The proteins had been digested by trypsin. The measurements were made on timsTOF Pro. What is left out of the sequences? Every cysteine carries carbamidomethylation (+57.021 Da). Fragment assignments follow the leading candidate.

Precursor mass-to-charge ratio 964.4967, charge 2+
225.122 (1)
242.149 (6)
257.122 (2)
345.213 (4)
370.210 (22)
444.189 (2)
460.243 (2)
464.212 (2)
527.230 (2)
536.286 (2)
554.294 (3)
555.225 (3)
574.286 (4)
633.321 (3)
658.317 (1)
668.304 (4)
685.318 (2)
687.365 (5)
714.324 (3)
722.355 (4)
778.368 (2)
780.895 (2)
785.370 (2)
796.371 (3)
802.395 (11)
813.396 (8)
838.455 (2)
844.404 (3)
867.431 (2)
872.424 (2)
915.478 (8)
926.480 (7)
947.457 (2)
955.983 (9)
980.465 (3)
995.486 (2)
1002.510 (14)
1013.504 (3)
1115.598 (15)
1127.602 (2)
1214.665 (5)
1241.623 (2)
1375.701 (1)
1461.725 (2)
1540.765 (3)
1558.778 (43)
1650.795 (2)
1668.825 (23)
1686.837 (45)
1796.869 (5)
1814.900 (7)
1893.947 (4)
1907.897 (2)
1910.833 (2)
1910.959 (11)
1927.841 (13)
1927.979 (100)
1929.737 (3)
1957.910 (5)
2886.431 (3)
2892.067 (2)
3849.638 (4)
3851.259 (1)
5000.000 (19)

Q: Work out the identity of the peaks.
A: b2-NH3 = 225.12 | b2 = 242.15 | y3 = 345.21 | b3 = 370.21 | int PSCV = 444.19 | y4 = 460.24 | b5-H2O = 536.29 | b5 = 554.29 | y5 = 574.29 | y6 = 687.37 | b6 = 714.32 | y13-H2O^2 = 722.36 | y7-NH3 = 785.37 | b7-NH3 = 796.37 | y7 = 802.40 | b7 = 813.40 | y8 = 915.48 | b8 = 926.48 | parent-NH3^2 = 955.98 | b9-H2O = 995.49 | y9 = 1002.51 | b9 = 1013.50 | y10 = 1115.60 | y11 = 1214.67 | b11 = 1241.62 | y13 = 1461.73 | y14-H2O = 1540.77 | y14 = 1558.78 | y15-H2O = 1668.83 | y15 = 1686.84 | y16-H2O = 1796.87 | y16 = 1814.90 | parent = 1927.98

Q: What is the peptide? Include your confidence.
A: IQQPSCVLSLDINDPTK
Conf.: almost certain, 99%
Other candidates: none close

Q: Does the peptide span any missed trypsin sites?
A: Missed sites: 0.

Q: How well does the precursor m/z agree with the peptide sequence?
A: The error is +3.5 ppm, given a calculated m/z of 964.4933.

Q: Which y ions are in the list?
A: y3, y4, y5, y6, y7, y8, y9, y10, y11, y13, y14, y15 and y16.

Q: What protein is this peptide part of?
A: COMM domain-containing protein (XAT740_LOCUS30244, A0A815FM10, Adineta ricciae), residues 25 to 41; number of other genes with the same peptide: 3.